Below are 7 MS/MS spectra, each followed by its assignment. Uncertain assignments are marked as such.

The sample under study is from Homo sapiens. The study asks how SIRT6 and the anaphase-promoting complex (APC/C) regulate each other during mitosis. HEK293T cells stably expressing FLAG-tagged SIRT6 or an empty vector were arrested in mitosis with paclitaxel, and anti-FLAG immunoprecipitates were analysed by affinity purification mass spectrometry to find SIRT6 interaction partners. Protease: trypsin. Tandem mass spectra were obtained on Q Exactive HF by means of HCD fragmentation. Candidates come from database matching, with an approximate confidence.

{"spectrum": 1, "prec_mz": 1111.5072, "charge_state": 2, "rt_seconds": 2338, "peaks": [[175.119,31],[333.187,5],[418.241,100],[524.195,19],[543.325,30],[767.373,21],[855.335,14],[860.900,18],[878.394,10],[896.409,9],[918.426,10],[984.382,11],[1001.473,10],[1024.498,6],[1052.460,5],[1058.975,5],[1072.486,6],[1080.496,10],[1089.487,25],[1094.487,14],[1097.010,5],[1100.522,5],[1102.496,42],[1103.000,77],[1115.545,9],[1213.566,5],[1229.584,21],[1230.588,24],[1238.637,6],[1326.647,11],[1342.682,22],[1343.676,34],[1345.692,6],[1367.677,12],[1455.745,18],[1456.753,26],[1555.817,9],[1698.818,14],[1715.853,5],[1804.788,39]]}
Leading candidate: GLSEDTTEETLKESFDGSVR with a sodium ion in place of a proton (+21.982 Da); the site is not settled
Confidence: 0.40
Interpreted peaks:
418.241 y4
1103.000 precursor-NH3(2+)
1102.496 precursor-H2O(2+)
1804.788 b16
175.119 y1
767.373 y7
524.195 b5
855.335 b8
1698.818 y15
1367.677 y12
984.382 b9
878.394 y8-H2O
896.409 y8
1024.498 y9
1238.637 y11

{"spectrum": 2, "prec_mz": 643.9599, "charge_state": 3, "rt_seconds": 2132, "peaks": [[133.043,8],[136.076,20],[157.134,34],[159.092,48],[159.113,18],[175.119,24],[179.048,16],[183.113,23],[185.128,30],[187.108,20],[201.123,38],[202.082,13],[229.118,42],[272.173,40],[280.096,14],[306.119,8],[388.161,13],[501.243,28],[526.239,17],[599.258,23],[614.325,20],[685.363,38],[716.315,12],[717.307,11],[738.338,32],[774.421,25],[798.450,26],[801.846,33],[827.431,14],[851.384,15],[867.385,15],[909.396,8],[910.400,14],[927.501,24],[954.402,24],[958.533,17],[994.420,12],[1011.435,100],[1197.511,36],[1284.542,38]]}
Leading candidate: LDVGNFSWGSEC(pam)C(cam)TRK
Confidence: 0.70
Interpreted peaks:
1011.435 y8
159.092 immonium W
229.118 b2
1284.542 y10
201.123 a2
1197.511 y9
801.846 y13(2+)
738.338 y5
954.402 y7
599.258 y9(2+)
851.384 y14(2+)
867.385 y6
994.420 y8-NH3
716.315 y11(2+)
133.043 immonium C(cam)

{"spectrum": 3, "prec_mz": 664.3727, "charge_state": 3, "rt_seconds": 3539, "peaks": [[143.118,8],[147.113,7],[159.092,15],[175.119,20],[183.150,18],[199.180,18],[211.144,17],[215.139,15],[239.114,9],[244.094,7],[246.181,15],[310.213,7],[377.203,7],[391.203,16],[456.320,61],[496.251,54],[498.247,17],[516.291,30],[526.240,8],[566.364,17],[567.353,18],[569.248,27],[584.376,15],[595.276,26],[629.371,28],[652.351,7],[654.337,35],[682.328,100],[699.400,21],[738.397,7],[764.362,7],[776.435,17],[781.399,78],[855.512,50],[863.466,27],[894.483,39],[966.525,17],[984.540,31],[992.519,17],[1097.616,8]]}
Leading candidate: (cam)-VPAGNWVLIEGVDQPIVK
Confidence: 0.75
Interpreted peaks:
682.328 b6
781.399 b7
456.320 y4
496.251 b5
894.483 b8
654.337 a6
984.540 y9
699.400 y6
183.150 internal PI-CO
567.353 y5-NH3
211.144 internal PI
966.525 y9-H2O
246.181 y2
584.376 y5
159.092 immonium W
1097.616 y10
526.240 internal PAGNW
244.094 internal DQ
310.213 internal PIV
147.113 y1

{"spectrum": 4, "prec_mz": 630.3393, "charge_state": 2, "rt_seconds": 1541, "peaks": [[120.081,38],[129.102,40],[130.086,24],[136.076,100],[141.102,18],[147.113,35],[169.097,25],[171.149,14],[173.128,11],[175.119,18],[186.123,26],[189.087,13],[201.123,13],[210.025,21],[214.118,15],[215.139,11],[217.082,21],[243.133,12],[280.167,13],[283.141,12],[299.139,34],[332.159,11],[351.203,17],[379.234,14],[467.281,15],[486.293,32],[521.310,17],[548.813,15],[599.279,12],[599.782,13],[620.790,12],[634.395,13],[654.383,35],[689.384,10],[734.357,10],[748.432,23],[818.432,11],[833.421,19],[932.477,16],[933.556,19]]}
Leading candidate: YYK(cam)NIGLGFK
Confidence: 0.90
Formula: C61H90N14O15
Interpreted peaks:
136.076 immonium Y
129.102 y1-H2O
120.081 immonium F
147.113 y1
299.139 a2
130.086 y1-NH3
748.432 y7
933.556 y8
351.203 y3
521.310 y5
467.281 y8(2+)
548.813 y9(2+)
634.395 y6

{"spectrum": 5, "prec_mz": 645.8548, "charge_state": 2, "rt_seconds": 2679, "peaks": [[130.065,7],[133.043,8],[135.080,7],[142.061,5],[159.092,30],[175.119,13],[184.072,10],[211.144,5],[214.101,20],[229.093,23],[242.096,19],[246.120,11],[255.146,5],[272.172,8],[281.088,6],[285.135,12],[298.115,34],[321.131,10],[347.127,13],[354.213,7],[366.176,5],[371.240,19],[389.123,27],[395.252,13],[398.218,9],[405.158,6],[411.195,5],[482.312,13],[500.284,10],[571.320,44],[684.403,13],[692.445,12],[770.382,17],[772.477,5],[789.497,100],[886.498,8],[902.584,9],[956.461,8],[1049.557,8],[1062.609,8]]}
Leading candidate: (cam)-GNC(cam)LPPLPLPR
Confidence: 0.70
Interpreted peaks:
789.497 y7
389.123 b3
229.093 b2
395.252 y7(2+)
482.312 y4
175.119 y1
692.445 y6
902.584 y8
133.043 immonium C(cam)
272.172 y2
1062.609 y9
211.144 internal LP
255.146 y2-NH3
772.477 y7-NH3

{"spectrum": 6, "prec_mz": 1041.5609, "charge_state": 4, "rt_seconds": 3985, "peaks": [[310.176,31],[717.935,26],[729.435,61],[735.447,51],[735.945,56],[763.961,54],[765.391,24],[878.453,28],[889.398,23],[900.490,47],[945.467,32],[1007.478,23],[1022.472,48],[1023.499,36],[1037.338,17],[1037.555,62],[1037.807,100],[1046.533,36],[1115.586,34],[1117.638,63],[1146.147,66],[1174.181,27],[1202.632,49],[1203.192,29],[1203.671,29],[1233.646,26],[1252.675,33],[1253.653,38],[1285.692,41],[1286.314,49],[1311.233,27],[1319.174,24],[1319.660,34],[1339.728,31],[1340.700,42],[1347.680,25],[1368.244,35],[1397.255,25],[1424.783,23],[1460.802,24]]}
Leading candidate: not identified

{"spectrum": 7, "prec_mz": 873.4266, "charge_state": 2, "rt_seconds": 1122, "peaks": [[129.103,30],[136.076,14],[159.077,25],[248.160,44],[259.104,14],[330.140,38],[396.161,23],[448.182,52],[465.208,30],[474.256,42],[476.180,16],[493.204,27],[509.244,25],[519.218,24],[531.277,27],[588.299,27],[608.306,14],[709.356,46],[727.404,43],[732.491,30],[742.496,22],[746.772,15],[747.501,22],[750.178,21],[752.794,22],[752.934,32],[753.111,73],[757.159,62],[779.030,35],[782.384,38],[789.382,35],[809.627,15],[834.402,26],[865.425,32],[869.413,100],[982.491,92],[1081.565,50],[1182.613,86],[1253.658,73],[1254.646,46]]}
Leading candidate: ASGNYATVISH(cam)NPETK
Confidence: 0.75
Interpreted peaks:
869.413 y7
982.491 y8
1182.613 y10
1253.658 y11
1081.565 y9
248.160 y2
474.256 y4
782.384 y6
330.140 b4
129.103 y1-H2O
465.208 a5
493.204 b5
588.299 y5
159.077 b2
509.244 internal ISH(cam)N
396.161 internal SH(cam)N
476.180 b5-NH3
136.076 immonium Y
259.104 internal SGN